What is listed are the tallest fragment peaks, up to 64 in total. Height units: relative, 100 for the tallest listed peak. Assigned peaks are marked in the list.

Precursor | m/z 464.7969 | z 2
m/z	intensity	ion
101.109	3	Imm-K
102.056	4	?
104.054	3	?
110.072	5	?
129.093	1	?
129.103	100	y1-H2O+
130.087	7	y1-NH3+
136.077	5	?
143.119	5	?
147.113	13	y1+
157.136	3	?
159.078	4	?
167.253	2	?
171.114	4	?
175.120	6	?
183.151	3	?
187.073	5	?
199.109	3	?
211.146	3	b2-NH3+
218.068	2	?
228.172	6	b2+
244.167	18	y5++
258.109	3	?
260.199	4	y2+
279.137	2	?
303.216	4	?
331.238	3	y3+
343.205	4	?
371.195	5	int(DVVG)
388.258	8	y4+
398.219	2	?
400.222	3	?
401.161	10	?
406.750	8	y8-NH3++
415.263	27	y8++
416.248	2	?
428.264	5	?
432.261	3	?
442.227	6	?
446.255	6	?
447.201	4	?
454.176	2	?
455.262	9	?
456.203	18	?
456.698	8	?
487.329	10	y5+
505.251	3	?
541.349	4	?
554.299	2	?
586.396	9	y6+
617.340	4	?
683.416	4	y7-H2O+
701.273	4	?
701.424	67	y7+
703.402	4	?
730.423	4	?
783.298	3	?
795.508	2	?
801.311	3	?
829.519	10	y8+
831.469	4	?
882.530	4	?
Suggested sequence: VKDVVGALK
Conf.: secure
Also possible: n/a
Molecular formula: C42H77N11O12 | Intensity explained: 62% | Cleavages seen: 8 of 8 | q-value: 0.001 | Protein match: mannose-1-phosphate guanylyltransferase (C3Y92_08215, A0A4P6HK04)

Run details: Proteolytic enzyme: trypsin. Fragmentation by HCD; spectra measured on Orbitrap Exploris 480.